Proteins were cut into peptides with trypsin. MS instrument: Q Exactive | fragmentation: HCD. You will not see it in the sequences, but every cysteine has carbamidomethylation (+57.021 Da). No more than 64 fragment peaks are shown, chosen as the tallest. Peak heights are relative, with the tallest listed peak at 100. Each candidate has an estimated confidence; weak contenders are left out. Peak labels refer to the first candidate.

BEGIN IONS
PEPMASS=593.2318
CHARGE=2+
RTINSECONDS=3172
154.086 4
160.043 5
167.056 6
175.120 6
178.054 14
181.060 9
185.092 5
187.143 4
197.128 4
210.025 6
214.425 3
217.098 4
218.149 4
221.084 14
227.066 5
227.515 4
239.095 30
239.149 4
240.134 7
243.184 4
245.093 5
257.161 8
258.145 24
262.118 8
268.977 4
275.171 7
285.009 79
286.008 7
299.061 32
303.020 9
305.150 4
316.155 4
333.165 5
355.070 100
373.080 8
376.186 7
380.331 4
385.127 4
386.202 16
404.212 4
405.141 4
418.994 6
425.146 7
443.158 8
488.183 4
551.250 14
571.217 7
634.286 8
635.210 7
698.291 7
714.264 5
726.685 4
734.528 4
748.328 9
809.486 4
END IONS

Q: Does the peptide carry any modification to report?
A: Yes, this peptide has cyclisation to pyroglutamate on the N-terminus, oxidation on M5 and oxidation on M6.

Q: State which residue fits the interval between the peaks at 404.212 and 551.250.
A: Between the peaks lies a gap of 147.038, matching methionine (M) with oxidation, for which the residue mass is 147.035.

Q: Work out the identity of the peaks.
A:
227.07  b2
257.16  y2-H2O
258.15  y2-NH3
275.17  y2
386.20  y3-H2O
404.21  y3
488.18  b4
551.25  y4
571.22  b5-CH4SO
634.29  y5-CH4SO
635.21  b5
698.29  y5
748.33  y6-CH4SO

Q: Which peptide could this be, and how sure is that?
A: [Gln->pyro-Glu]-QDFNM[Oxidation]M[Oxidation]EQK, probability 99%

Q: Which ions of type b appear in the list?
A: b2, b4 and b5.

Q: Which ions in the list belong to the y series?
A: y2, y3, y4 and y5.

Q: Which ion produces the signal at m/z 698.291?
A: At m/z 698.291 the ion is y5, which denotes the last 5 residues (MMEQK), charge 1+.

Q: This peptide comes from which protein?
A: Alpha-adducin (Add1, Q9QYC0), residues 47 to 55.